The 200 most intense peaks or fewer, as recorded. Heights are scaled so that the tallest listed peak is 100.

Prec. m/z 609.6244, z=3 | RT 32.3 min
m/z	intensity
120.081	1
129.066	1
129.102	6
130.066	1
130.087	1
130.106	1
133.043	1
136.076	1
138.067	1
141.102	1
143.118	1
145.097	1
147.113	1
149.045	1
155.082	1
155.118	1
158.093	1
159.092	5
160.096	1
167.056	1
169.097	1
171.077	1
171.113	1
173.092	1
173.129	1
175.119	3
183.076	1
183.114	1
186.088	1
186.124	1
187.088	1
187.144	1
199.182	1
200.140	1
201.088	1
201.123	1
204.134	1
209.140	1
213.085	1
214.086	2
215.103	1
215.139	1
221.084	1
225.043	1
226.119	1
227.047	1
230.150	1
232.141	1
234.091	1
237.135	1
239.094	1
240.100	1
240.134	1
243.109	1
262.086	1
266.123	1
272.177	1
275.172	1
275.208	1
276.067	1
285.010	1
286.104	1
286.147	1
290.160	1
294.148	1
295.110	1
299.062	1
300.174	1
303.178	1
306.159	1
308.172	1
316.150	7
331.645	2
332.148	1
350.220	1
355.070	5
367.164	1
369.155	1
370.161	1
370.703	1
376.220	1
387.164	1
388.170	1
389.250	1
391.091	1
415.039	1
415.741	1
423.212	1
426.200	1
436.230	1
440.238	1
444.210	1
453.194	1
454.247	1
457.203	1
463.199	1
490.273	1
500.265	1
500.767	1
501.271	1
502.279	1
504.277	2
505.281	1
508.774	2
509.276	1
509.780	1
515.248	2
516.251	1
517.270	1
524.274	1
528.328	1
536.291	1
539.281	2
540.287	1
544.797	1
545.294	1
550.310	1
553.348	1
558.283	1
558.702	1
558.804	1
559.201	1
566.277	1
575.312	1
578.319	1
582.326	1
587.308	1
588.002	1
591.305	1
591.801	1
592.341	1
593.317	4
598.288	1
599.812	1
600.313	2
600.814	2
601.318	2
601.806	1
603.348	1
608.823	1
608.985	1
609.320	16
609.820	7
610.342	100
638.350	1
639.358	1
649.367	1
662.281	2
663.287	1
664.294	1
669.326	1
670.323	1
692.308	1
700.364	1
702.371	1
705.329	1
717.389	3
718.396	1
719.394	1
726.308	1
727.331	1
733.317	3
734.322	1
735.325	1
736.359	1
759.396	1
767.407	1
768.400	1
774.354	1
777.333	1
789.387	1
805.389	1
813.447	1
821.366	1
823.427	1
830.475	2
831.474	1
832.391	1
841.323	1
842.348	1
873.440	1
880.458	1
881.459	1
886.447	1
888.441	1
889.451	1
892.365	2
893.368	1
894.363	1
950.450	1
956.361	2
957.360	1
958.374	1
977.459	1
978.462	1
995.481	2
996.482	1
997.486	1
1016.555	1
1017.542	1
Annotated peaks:
147.113 y1 +K
204.134 y2 +G
275.172 y3 +A
376.220 y4 +T
539.281 y5 +Y
638.350 y6 +V
823.427 y8 +GQ
880.458 y9 +G
995.481 y10 +D
444.210 b4
515.248 b5 +A
662.281 b6 +M(ox)
331.645 b6++
733.317 b7 +A
367.164 b7++
832.391 b8 +V
129.102 y1-H2O
130.087 y1-NH3
186.124 y2-H2O
977.459 y10-H2O
240.134 b2-H2O
426.200 b4-H2O
598.288 b6-CH4SO
230.150 a2
705.329 a7
136.076 Y immonium
130.106 y1-H2O isotope
332.148 b6++ isotope
516.251 b5 isotope
540.287 y5 isotope
639.358 y6 isotope
663.287 b6 isotope
664.294 b6 2nd isotope
734.322 b7 isotope
735.325 b7 2nd isotope
881.459 y9 isotope
978.462 y10-H2O isotope
996.482 y10 isotope
997.486 y10 2nd isotope
Putative peptide: KEADAM(ox)AVDGGQVYTAGK - high, 99%
Explained intensity: 13% | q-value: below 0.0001 | Stretches of unproven order: K1-D4, G11-Q12

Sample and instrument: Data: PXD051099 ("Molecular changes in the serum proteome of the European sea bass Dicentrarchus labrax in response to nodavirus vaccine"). Origin (species): Dicentrarchus labrax. The sample: material: blood serum. Cleavage enzyme: trypsin. For these measurements the instrument was Orbitrap Exploris 480.